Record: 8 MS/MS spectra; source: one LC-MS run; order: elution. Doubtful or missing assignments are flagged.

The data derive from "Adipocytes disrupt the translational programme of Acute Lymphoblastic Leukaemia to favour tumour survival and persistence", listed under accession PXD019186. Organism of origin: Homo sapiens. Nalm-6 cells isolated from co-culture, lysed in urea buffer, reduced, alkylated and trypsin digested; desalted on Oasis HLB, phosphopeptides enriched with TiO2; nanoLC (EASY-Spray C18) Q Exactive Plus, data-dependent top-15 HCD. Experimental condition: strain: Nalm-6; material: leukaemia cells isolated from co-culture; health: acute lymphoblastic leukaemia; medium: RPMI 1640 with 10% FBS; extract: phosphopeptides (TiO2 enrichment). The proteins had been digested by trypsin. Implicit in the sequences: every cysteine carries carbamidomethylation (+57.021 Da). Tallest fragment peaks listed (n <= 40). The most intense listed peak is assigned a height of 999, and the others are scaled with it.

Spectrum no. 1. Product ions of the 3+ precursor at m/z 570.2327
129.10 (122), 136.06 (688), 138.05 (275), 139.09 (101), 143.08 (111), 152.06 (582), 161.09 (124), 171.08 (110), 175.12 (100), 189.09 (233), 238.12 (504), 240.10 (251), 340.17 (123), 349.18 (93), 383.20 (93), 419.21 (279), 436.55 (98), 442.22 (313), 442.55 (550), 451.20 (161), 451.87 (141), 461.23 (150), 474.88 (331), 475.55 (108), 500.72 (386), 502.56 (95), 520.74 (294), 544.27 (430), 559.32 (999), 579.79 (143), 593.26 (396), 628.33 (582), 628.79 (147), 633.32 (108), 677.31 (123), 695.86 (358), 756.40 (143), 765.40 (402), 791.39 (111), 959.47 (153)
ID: STS[Phospho]PAGQHHS[Phospho]PISSR, probability 0.90
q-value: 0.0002 | Source protein: Zinc finger CCCH domain-containing protein 13 (ZC3H13, Q5T200)
Peak identities: 559.32 is y5, 628.33 is y12-H3PO4²⁺, 544.27 is y10-H3PO4²⁺, 765.40 is y7-H3PO4, 593.26 is y10²⁺, 500.72 is y8²⁺, 189.09 is b2, 579.79 is y11-H3PO4²⁺, 451.87 is y12³⁺, 161.09 is a2, 677.31 is y12²⁺, 171.08 is b2-H2O, 175.12 is y1, 349.18 is y3, 383.20 is y7-H3PO4²⁺

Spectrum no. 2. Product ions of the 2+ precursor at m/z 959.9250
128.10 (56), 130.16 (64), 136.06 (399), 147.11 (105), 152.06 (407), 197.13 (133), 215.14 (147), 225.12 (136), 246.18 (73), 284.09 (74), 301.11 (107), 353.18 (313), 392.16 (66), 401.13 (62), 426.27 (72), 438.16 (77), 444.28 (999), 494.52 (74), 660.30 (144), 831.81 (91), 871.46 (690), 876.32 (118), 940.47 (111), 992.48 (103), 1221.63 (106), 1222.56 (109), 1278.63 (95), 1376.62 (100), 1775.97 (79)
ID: ELQGDGPPSS[Phospho]PTNDPTVK, probability 0.85
Source protein: Chromodomain-helicase-DNA-binding protein 3 (CHD3, Q12873)
Peak identities: 444.28 is y4, 871.46 is y8, 353.18 is b3-H2O, 215.14 is a2, 660.30 is y12²⁺, 225.12 is b2-H2O, 940.47 is y9-H3PO4, 301.11 is int QGD, 147.11 is y1, 1376.62 is y13, 1278.63 is y13-H3PO4, 246.18 is y2, 426.27 is y4-H2O

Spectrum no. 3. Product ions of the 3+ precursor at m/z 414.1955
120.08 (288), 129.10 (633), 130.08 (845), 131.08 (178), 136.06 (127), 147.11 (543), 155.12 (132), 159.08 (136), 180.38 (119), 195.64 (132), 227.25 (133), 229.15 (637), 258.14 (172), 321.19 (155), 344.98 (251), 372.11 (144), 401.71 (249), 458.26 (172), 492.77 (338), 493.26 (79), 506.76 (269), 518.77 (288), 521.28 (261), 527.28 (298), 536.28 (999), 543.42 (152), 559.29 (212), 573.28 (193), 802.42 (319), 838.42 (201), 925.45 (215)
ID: ASS[Phospho]LSRPWEK, probability 0.95
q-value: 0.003 | Source protein: Pleckstrin homology domain-containing family O member 1 (PLEKHO1, Q53GL0)
Peak identities: 536.28 is y9-H3PO4²⁺, 129.10 is y1-H2O, 147.11 is y1, 492.77 is y8-H3PO4²⁺, 802.42 is y6, 527.28 is int SRPW, 401.71 is y6²⁺, 559.29 is y4, 131.08 is a2, 258.14 is y2-H2O, 458.26 is y7²⁺, 159.08 is b2

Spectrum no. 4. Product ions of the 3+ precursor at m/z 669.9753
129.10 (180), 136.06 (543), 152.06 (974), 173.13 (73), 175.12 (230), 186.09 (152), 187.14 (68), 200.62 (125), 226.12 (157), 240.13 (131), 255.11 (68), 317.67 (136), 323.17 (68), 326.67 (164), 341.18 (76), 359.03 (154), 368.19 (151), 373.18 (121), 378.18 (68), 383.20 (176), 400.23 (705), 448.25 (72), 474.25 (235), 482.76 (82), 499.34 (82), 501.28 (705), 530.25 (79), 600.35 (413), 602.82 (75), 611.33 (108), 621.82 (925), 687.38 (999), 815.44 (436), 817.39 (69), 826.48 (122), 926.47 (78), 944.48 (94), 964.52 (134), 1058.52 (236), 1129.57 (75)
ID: QGSITS[Phospho]PQANEQSVTPQR, probability 0.70 / QGS[Phospho]ITSPQANEQSVTPQR, probability 0.20 / QGSIT[Phospho]SPQANEQSVTPQR, probability 0.10
Same sequence; the site is what is uncertain.
Source protein: Serine/arginine repetitive matrix protein 2 (SRRM2, Q9UQ35)
Peak identities, assuming the first: 687.38 is y6, 501.28 is y4, 400.23 is y3, 815.44 is y7, 600.35 is y5, 1058.52 is y9, 175.12 is y1, 383.20 is y3-NH3, 226.12 is int PQ, 186.09 is b2, 368.19 is b4-H2O, 200.62 is y3²⁺, 944.48 is y8, 926.47 is y8-H2O, 1129.57 is y10, 255.11 is b3-H2O

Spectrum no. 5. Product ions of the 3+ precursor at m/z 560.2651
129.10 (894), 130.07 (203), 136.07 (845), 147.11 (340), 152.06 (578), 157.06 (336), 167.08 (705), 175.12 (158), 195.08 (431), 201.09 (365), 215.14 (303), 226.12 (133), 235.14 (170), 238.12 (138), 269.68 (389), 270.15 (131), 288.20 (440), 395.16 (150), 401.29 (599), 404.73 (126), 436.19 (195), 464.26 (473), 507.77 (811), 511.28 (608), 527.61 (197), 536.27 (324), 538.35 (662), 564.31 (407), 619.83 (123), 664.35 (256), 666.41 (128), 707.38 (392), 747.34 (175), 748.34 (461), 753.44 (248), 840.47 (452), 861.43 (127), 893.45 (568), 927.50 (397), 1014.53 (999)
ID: SS[Phospho]PAELSSSSQHLLR, probability 0.75 / S[Phospho]SPAELSSSSQHLLR, probability 0.25
Same sequence; the site is what is uncertain.
Source protein: GRB2-associated-binding protein 2 (GAB2, Q9UQC2)
Peak identities, assuming the first: 1014.53 is y9, 507.77 is y9²⁺, 538.35 is y4, 401.29 is y3, 464.26 is y8²⁺, 840.47 is y7, 288.20 is y2, 564.31 is y10²⁺, 927.50 is y8, 269.68 is y4²⁺, 157.06 is b2-H3PO4, 664.35 is y12²⁺, 753.44 is y6, 527.61 is parent-H3PO4³⁺, 175.12 is y1, 666.41 is y5, 619.83 is y11-H2O²⁺

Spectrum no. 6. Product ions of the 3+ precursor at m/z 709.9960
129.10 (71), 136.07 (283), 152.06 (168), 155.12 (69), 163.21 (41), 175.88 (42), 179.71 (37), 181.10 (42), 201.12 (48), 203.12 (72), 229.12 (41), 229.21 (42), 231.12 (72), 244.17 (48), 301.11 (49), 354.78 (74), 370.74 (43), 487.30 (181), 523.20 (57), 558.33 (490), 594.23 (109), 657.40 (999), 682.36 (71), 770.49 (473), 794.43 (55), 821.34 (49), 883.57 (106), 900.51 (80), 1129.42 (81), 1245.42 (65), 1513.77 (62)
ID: EGMGS[Phospho]PAYEQDLIVASRPK, probability 0.85 / EGMGSPAY[Phospho]EQDLIVASRPK, probability 0.05
Same sequence; the site is what is uncertain.
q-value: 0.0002 | Source protein: Centriolar and ciliogenesis-associated protein HYLS1 (HYLS1, Q96M11)
Peak identities, assuming the first: 657.40 is y6, 558.33 is y5, 770.49 is y7, 487.30 is y4, 883.57 is y8, 129.10 is y1-H2O, 1245.42 is b11, 201.12 is int DL-CO, 244.17 is y2, 229.12 is int DL

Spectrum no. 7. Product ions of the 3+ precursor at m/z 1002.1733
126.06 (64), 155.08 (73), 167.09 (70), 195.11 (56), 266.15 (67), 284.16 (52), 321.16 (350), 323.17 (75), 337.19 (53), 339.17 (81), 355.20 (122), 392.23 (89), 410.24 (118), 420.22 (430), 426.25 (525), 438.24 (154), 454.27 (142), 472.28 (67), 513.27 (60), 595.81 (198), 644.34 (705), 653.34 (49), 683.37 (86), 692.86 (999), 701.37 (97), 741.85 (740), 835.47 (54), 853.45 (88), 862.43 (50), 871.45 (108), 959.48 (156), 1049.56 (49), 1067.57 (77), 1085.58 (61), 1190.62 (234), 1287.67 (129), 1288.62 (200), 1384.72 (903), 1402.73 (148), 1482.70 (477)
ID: AVTTVTQSTPVPGPSVPPPEELQVS[Phospho]PGPR, probability 0.90
Source protein: Host cell factor 1 (HCFC1, P51610)
Peak identities: 692.86 is y13-H3PO4²⁺, 1384.72 is y13-H3PO4, 741.85 is y13²⁺, 644.34 is y12-H3PO4²⁺, 426.25 is y4, 1482.70 is y13, 1190.62 is y11-H3PO4, 595.81 is y11-H3PO4²⁺, 438.24 is int PGPSV, 454.27 is b5-H2O, 1287.67 is y12-H3PO4, 355.20 is b4-H2O, 871.45 is b9-H2O, 683.37 is b7-H2O, 339.17 is int PGPS, 1067.57 is b11-H2O, 155.08 is int PG, 472.28 is b5, 266.15 is int PSV-H2O, 1085.58 is b11, 195.11 is int PP, 284.16 is int PSV

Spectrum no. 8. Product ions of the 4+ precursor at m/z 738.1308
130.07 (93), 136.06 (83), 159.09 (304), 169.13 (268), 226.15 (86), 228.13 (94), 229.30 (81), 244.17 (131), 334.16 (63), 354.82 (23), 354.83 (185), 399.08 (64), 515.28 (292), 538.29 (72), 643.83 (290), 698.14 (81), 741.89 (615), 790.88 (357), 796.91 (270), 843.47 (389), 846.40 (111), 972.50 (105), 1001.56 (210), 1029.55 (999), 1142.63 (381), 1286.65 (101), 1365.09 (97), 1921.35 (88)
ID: LIRPEYAWIVQPVSGAVYDRPGAS[Phospho]PK, probability 0.90
Source protein: Nuclear pore complex protein Nup160 (NUP160, Q12769)
Peak identities: 1029.55 is b8, 741.89 is y15-H3PO4²⁺, 843.47 is b7, 1142.63 is b9, 790.88 is y15²⁺, 159.09 is Imm-W, 515.28 is b8²⁺, 643.83 is y13-H3PO4²⁺, 1001.56 is a8, 244.17 is y2, 846.40 is y16-NH3²⁺, 972.50 is y9-H3PO4, 1286.65 is y13-H3PO4, 228.13 is int VQ, 226.15 is y2-H2O